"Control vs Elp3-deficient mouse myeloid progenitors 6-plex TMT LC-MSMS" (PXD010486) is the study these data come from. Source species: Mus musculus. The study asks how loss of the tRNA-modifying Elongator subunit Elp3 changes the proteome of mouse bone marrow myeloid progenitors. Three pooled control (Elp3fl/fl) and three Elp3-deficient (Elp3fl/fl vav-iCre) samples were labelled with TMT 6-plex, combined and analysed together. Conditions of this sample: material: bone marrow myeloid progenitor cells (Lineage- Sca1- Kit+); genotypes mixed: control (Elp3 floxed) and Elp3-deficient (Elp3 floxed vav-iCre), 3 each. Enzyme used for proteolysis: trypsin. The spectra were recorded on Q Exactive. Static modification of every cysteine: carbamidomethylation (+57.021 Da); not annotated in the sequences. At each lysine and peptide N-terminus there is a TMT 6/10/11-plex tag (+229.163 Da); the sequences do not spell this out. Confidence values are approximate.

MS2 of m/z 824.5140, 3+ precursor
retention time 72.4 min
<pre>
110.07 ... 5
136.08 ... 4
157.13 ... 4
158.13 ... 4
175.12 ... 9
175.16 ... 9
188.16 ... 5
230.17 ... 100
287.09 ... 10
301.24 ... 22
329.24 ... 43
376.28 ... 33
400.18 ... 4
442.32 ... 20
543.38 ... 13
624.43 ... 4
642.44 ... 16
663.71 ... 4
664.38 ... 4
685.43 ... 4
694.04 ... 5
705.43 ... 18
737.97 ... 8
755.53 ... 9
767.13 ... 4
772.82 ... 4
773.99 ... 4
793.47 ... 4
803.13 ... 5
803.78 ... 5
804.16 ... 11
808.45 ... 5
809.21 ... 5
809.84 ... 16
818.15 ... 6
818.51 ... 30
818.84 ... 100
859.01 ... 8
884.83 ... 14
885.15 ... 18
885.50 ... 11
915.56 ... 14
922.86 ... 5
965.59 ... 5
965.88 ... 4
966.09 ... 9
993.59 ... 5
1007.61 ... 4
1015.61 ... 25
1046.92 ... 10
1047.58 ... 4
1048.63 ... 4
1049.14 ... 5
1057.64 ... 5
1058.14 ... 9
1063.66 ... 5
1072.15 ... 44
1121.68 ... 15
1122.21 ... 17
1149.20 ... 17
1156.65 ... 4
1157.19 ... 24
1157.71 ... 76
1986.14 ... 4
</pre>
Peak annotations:
- 376.28: y1+ +K
- 737.97: y8++
- 859.01: y10++ +NQ
- 915.56: y11++ +I
- 1015.61: y13++ +TV
- 1072.15: y14++ +L
- 329.24: b1+ +V
- 442.32: b2+ +L
- 543.38: b3+ +T
- 642.44: b4+ +V
- 755.53: b5+ +I
- 1048.63: b14++
- 793.47: y9-NH3++
- 624.43: b4-H2O+
- 301.24: a1+
- 818.51: p-H2O+++
- 818.84: p-NH3+++
- 230.17: whole tag
First choice: VLTVINQTQKENLRK, very strong, 98%
Mods: only the fixed ones; Molecular formula: C101[13C]12H198N27[15N]3O30; Theoretical neutral mass: 2470.5204 Da; Precursor error: -0.1 ppm; Bonds covered: 7 of 14; Source protein: Large ribosomal subunit protein uL29 (Rpl35, Q6ZWV7); Precursor neutral mass: 2470.520 Da